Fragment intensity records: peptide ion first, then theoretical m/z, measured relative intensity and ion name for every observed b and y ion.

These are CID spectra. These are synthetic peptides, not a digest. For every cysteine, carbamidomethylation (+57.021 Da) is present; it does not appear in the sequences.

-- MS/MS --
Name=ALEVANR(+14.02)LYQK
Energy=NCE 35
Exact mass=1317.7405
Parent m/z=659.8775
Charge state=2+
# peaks
(275.17 16) [y2]
(314.17 20) [b3]
(361.22 2) [y5 2+]
(384.72 8) [b7 2+]
(413.24 8) [b4]
(418.24 4) [y6 2+]
(438.23 26) [y3]
(441.26 6) [b8 2+]
(453.76 10) [y7 2+]
(484.28 4) [b5]
(503.30 47) [y8 2+]
(522.80 14) [b9 2+]
(551.32 19) [y4]
(567.82 63) [y9 2+]
(586.82 8) [b10 2+]
(598.32 4) [b6]
(624.36 16) [y10 2+]
(721.44 11) [y5]
(768.44 25) [b7]
(835.48 34) [y6]
(881.52 51) [b8]
(906.52 63) [y7]
(1005.58 21) [y8]
(1044.58 100) [b9]
(1134.63 21) [y9]
(1172.64 71) [b10]

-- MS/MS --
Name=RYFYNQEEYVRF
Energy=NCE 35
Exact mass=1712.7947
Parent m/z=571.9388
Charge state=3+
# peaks
(166.09 4) [y1]
(322.19 10) [y2]
(372.68 3) [b5 2+]
(421.26 10) [y3]
(436.71 10) [b6 2+]
(467.24 19) [b3]
(485.74 5) [y7 2+]
(501.23 19) [b7 2+]
(542.76 3) [y8 2+]
(565.75 5) [b8 2+]
(584.32 16) [y4]
(624.29 2) [y9 2+]
(630.30 5) [b4]
(647.28 7) [b9 2+]
(696.81 13) [b10 2+]
(697.82 3) [y10 2+]
(713.36 20) [y5]
(744.35 9) [b5]
(774.87 100) [b11 2+]
(779.35 13) [y11 2+]
(842.40 7) [y6]
(872.40 4) [b6]
(1001.45 1) [b7]

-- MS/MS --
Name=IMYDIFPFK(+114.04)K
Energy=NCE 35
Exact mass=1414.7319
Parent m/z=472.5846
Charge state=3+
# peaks
(245.13 7) [b2]
(317.19 100) [y4 2+]
(389.25 2) [y2]
(390.72 16) [y5 2+]
(447.27 4) [y6 2+]
(504.78 3) [y7 2+]
(523.22 6) [b4]
(536.32 7) [y3]
(586.31 37) [y8 2+]
(633.37 83) [y4]
(635.32 4) [b9 2+]
(636.31 56) [b5]
(651.83 13) [y9 2+]
(780.44 3) [y5]
(783.37 15) [b6]

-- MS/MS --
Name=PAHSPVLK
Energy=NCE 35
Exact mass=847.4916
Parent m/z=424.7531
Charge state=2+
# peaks
(147.11 7) [y1]
(169.10 7) [b2]
(260.20 4) [y2]
(306.16 8) [b3]
(340.71 100) [y6 2+]
(351.70 2) [b7 2+]
(359.27 2) [y3]
(376.23 22) [y7 2+]
(393.19 5) [b4]
(456.32 7) [y4]
(543.35 27) [y5]
(589.31 5) [b6]
(680.41 29) [y6]
(702.39 9) [b7]
(751.45 5) [y7]

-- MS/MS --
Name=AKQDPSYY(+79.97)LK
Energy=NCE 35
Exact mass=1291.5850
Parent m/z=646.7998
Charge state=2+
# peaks
(200.14 6) [b2]
(260.20 2) [y2]
(328.20 7) [b3]
(425.69 5) [y6 2+]
(443.22 53) [b4]
(503.23 8) [y3]
(517.20 3) [b8 2+]
(547.23 3) [y8 2+]
(611.28 7) [y9 2+]
(627.31 1) [b6]
(666.29 3) [y4]
(753.32 6) [y5]
(790.37 3) [b7]
(850.37 100) [y6]
(965.40 20) [y7]
(1033.40 7) [b8]
(1146.49 8) [b9]

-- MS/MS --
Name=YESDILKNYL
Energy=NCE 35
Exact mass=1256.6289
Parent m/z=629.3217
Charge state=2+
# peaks
(293.11 49) [b2]
(295.17 14) [y2]
(380.15 9) [b3]
(409.21 9) [y3]
(482.24 6) [b8 2+]
(495.17 17) [b4]
(537.30 57) [y4]
(563.77 74) [b9 2+]
(608.26 31) [b5]
(650.39 63) [y5]
(721.34 34) [b6]
(763.47 20) [y6]
(849.44 17) [b7]
(878.50 14) [y7]
(963.48 34) [b8]
(965.53 100) [y8]
(1094.57 3) [y9]
(1126.54 31) [b9]